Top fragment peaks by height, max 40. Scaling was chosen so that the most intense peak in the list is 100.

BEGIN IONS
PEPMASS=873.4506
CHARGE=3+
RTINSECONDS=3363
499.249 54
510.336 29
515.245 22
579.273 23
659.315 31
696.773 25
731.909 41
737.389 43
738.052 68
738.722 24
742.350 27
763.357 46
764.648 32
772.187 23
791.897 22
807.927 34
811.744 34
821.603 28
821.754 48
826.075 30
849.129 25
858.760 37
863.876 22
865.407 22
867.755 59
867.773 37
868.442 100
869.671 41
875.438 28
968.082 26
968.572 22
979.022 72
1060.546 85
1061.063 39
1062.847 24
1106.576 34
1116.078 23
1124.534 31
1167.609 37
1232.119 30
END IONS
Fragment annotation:
  510.34 y4
  731.91 y12 2+
  979.02 y16 2+
  1060.55 y17 2+ +Y
  499.25 b5
  763.36 b7 +YT
  867.77 parent-NH3 3+
ID: GVENVYTQHQPFLHETLDHLIK
How sure: tentative
Observed mass: 2617.330 Da

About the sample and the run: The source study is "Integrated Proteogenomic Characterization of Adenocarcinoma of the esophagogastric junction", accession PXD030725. Source species: Homo sapiens. Sample details: material: esophagogastric junction tissue. Peptides were generated by digestion with trypsin. The measurements were made on autoflex.